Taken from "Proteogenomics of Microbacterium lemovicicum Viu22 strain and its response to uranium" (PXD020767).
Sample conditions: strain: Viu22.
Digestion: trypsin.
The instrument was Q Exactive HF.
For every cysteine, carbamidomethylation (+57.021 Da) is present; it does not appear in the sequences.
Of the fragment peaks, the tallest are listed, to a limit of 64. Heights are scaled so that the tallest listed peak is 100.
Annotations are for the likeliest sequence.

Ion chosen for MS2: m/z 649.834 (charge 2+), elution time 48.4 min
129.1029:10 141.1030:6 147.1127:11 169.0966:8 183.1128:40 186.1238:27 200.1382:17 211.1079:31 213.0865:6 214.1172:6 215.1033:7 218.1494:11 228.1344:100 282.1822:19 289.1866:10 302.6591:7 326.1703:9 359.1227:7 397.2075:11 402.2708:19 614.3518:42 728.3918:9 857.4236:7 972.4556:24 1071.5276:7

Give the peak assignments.
y1 147.1127
y2 218.1494
y3 289.1866
y4 402.2708
y6 614.3518
y7 728.3918
y9 972.4556
y10 1071.5276
b2 228.1344
y1-H2O 129.1029
b2-NH3 211.1079
a2 200.1382
internal NV-CO 186.1238
internal PD 213.0865
internal NV 214.1172
internal VD 215.1033
internal PDL 326.1703
internal PDLA 397.2075

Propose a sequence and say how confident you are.
LNVDENPDLAAK
Chance of being right: 99%

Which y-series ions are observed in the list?
y1, y2, y3, y4, y6, y7, y9 and y10.